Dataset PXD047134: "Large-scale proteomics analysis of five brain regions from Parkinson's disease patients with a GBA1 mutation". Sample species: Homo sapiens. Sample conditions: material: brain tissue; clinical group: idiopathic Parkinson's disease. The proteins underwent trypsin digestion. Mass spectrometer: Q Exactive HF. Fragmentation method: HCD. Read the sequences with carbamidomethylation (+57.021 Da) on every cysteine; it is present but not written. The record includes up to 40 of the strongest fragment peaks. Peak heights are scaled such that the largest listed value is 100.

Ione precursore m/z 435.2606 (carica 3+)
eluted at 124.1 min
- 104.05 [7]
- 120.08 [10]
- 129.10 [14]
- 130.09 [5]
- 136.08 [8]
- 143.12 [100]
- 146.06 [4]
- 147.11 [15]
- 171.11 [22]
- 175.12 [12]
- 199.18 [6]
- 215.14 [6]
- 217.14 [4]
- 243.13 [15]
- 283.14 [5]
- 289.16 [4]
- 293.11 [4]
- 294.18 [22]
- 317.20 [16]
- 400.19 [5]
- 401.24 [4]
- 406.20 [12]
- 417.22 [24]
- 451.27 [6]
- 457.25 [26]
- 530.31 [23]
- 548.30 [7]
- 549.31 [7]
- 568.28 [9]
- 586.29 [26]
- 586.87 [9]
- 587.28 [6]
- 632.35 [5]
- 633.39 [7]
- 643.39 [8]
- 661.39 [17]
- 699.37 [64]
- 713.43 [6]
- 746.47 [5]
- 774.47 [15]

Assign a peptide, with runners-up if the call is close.
  MIRFILIQNR (confident)

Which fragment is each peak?
* 175.12 = y1
* 289.16 = y2
* 417.22 = y3
* 530.31 = y4
* 643.39 = y5
* 586.87 = y9²⁺
* 401.24 = b3
* 548.30 = b4
* 661.39 = b5
* 774.47 = b6
* 400.19 = y3-NH3
* 217.14 = a2
* 633.39 = a5
* 746.47 = a6
* 104.05 = imm. M
* 120.08 = imm. F

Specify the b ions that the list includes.
b3, b4, b5 and b6.

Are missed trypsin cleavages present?
The enzyme failed to cut after R3, giving a count of 1.